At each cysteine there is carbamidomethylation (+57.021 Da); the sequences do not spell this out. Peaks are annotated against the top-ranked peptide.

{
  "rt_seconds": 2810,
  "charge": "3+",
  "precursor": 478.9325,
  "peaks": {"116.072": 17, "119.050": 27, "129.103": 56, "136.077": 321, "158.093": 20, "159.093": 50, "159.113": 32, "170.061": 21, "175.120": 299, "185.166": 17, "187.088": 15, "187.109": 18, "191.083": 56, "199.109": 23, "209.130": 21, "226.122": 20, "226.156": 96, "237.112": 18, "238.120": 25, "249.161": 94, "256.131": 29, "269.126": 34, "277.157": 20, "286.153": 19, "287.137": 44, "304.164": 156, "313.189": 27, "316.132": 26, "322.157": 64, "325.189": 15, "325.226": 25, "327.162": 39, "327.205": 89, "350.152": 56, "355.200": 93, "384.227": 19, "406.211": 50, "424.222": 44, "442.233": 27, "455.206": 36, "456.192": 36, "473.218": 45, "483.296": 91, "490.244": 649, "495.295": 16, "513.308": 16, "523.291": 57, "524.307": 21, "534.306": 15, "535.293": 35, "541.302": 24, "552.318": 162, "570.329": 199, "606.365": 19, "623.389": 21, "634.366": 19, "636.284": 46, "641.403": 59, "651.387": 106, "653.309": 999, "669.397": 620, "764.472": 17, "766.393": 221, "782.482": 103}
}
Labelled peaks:
y1 +R 175.120
y2 +E 304.164
y3 +W 490.244
y4 +Y 653.309
y5 +I 766.393
b2 +KP 226.156
b3 +T 327.205
b4 +G 384.227
b5 +V 483.296
b6 +S 570.329
b7 +V 669.397
b8 +I 782.482
y1-NH3 158.093
y2-H2O 286.153
y2-NH3 287.137
y3-NH3 473.218
y3-NH3^2 237.112
y4-NH3 636.284
b2-NH3 209.130
b6-H2O 552.318
b6-NH3^2 277.157
b7-H2O 651.387
b8-H2O 764.472
a7 641.403
VS-CO internal 159.113
VS internal 187.109
PT internal 199.109
PTG-H2O internal 238.120
PTG internal 256.131
WE internal 316.132
YW-CO internal 322.157
YW internal 350.152
PTGV internal 355.200
PTGVS internal 442.233
PTGVSV internal 541.302
immonium Y 136.077
immonium W 159.093
Peptide: KPTGVSVIYWER
Chance of being right: 0.99
Could also be: none found
Theoretical neutral mass: 1433.7667 Da; Error: +6.2 ppm; Intensity explained: 85%; Observed mass: 1433.776 Da; Stretches of unproven order: K1-P2

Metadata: The sample was taken from Homo sapiens. Enzyme used for proteolysis: trypsin. Ions fragmented via HCD.